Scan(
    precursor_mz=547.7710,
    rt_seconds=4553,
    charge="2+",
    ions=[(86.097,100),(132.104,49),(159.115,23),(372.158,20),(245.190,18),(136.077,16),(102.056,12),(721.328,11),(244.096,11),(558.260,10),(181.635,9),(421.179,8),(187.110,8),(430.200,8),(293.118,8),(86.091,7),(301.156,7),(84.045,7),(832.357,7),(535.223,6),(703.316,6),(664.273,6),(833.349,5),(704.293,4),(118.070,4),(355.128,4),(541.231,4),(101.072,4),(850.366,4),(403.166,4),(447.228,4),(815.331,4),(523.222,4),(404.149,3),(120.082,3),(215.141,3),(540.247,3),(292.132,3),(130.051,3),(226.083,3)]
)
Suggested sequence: SVNEQYEIL, probability 99%
Modified residues: none
Elemental formula: C48H75N11O18
Calculated mass: 1093.5292 Da
Intensity explained: 87%
Bonds covered: 7 of 8
Termini: one end was not made by the enzyme
Residues the ladder does not order: S1-V2
Ions assigned:
| m/z | ion |
|---|---|
| 84.045 | immonium E-H2O |
| 86.097 | immonium L/I |
| 101.072 | immonium Q |
| 102.056 | immonium E |
| 132.104 | y1 |
| 136.077 | immonium Y |
| 159.115 | a2 |
| 187.110 | b2 |
| 226.083 | internal NE-H2O |
| 244.096 | internal NE |
| 245.190 | y2 |
| 292.132 | internal QY |
| 293.118 | internal YE |
| 301.156 | b3 |
| 372.158 | internal NEQ |
| 403.166 | internal EQY-H2O |
| 421.179 | internal EQY |
| 430.200 | b4 |
| 535.223 | internal NEQY |
| 540.247 | b5-H2O |
| 541.231 | b5-NH3 |
| 558.260 | b5 |
| 703.316 | b6-H2O |
| 704.293 | b6-NH3 |
| 721.328 | b6 |
| 832.357 | b7-H2O |
| 833.349 | b7-NH3 |
| 850.366 | b7 |

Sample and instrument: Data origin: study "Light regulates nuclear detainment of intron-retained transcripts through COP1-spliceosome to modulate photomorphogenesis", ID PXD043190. The sample under study is from Arabidopsis thaliana. Sample conditions: genotype: DCS2 overexpression (YFP tag); treatment: immunoprecipitation bait DCS2 (YFP tag). Protein cleavage by trypsin. The fragmentation method was HCD, and the measurements were made on Orbitrap Fusion.